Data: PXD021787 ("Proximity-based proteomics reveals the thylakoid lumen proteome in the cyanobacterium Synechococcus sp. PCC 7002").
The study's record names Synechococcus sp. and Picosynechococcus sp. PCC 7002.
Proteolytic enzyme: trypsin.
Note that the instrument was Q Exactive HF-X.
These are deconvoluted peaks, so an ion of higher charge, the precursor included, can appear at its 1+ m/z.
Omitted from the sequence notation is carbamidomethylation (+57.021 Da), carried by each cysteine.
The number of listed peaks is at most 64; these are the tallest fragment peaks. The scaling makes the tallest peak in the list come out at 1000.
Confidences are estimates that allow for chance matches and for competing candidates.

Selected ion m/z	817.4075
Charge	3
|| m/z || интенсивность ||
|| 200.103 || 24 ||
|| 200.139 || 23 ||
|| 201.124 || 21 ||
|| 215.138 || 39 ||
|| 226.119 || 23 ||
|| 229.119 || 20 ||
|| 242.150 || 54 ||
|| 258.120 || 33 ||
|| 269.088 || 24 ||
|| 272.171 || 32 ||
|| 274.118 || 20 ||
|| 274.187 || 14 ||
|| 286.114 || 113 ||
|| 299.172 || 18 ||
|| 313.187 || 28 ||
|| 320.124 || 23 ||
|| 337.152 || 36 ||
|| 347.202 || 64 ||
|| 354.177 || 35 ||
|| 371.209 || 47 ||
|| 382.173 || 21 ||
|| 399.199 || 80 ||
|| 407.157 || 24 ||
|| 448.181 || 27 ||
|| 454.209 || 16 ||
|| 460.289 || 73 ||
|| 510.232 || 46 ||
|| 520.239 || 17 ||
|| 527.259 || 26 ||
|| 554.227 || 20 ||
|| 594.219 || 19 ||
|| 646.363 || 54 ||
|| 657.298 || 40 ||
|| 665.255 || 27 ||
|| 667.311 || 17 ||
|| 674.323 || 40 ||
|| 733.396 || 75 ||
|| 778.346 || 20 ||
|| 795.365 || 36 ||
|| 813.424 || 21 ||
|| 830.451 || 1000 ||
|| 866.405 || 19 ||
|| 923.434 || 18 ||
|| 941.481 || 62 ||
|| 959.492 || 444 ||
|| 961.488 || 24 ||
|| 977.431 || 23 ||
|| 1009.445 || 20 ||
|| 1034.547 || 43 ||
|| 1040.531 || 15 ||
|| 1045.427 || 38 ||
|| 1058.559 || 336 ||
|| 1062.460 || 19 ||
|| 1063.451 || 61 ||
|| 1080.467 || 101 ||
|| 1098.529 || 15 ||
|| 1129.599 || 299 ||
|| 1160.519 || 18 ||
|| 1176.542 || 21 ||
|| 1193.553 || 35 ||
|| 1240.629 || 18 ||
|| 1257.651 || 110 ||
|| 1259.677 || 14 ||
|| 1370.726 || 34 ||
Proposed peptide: GNNIQFGDYALQAVEPSWITAR
Estimated probability: 99%
Modifications: none; Precursor error: -0.8 ppm; Matched intensity: 85%; Cleavages seen: 15 of 21; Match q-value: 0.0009; Observed mass: 2449.201 Da; Stretches of unproven order: G1-N3, G7-Y9, T20-R22
Peak identities:
200.103	int(QA)
201.124	int(VE-CO)
215.138	int(IT)
229.119	int(VE)
242.150	int(IQ)
258.120	a3
269.088	b3-NH3
274.118	int(SW)
286.114	b3
299.172	int(QAV)
313.187	int(ALQ)
320.124	int(FGD)
347.202	y3
382.173	b4-NH3
399.199	b4
407.157	int(GDYA)
448.181	int(QFGD)
460.289	y4
510.232	b5-NH3
527.259	b5
646.363	y5
657.298	b6-NH3
674.323	b6
733.396	y6
813.424	y7-NH3
830.451	y7
941.481	y8-H2O
959.492	y8
1009.445	b9
1058.559	y9
1062.460	b10-H2O
1063.451	b10-NH3
1080.467	b10
1129.599	y10
1176.542	b11-NH3
1193.553	b11
1240.629	y11-NH3
1257.651	y11
1370.726	y12